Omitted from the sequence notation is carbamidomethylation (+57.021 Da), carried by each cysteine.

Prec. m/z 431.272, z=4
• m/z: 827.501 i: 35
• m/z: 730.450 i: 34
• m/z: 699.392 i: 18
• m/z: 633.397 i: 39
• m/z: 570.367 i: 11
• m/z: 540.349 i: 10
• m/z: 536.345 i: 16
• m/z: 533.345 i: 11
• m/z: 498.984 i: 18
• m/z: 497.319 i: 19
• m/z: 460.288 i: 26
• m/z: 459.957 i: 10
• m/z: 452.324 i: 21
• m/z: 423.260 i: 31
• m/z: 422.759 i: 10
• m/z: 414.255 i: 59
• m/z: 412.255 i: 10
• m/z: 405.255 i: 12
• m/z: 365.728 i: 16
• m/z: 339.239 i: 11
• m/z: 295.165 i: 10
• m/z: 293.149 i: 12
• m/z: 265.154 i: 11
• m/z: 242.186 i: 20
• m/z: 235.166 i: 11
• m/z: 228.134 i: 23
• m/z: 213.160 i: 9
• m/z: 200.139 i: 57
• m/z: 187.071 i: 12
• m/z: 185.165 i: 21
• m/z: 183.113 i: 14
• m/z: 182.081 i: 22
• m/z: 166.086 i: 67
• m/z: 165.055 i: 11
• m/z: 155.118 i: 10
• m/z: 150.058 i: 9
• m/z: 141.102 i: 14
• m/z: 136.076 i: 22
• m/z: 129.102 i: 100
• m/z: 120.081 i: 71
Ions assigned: 182.081 -> y1; 295.165 -> y2; 423.260 -> y3; 536.345 -> y4; 633.397 -> y5; 730.450 -> y6; 365.728 -> y6²⁺; 827.501 -> y7; 414.255 -> y7²⁺; 570.367 -> y10²⁺; 498.984 -> y13³⁺; 228.134 -> b2; 200.139 -> a2; 185.165 -> internal LV-CO; 213.160 -> internal LV; 242.186 -> internal LK; 339.239 -> internal LKP; 452.324 -> internal PIKL; 533.345 -> internal PPPIK; 136.076 -> imm(Y)
Proposed peptides:
1. NLVQKALKPPPIKLY - 99%
Mods: none
Formula: C83H140N20O19
Calculated monoisotopic mass: 1721.0604 Da
Share of listed intensity explained: 52%
Backbone bonds with an ion: 9 of 14
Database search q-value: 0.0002
Protein: X-ray repair cross-complementing protein 6 (XRCC6, P12956)
Protein's organism: Homo sapiens
Precursor neutral mass: 1721.059 Da
Order not shown by the fragments: N1-L2, V3-K5, A6-K8

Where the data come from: The sample originates from Homo sapiens. Sample conditions: strain: HEK 293T; extract: chymotrypsin digest. Cleavage enzyme: chymotrypsin. Instrument used: Q Exactive. Fragmentation used: HCD.